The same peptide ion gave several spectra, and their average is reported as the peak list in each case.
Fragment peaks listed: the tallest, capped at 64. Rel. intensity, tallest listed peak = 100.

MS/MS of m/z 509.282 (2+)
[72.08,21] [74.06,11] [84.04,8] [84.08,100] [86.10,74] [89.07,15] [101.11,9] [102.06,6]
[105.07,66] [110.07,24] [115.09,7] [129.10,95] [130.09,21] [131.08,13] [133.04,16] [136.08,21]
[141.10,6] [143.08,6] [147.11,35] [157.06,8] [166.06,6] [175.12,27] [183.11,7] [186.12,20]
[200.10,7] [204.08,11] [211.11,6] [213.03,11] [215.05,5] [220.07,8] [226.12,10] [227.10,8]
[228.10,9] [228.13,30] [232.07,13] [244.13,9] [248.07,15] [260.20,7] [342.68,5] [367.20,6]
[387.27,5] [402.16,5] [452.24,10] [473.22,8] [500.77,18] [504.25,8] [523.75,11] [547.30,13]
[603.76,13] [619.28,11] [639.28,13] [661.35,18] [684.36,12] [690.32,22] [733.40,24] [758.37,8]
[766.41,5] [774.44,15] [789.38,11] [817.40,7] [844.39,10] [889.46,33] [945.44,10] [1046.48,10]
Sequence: KDISENALK (weak, 55%) / KN[Deamidated]ISENALK (very weak, 35%)
Fragment matches for the leading candidate: 147.11 y1, 260.20 y2, 661.35 y6, 774.44 y7, 889.46 y8, 244.13 b2, 758.37 b7, 129.10 y1-H2O, 130.09 y1-NH3, 226.12 b2-H2O, 227.10 b2-NH3, 101.11 a1, 500.77 precursor-NH3++, 402.16 int. SENA, 84.04 imm. E-H2O, 84.08 imm. K-NH3, 86.10 imm. L/I, 102.06 imm. E

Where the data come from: Sample source (organism): Escherichia coli. The method of fragmentation was HCD.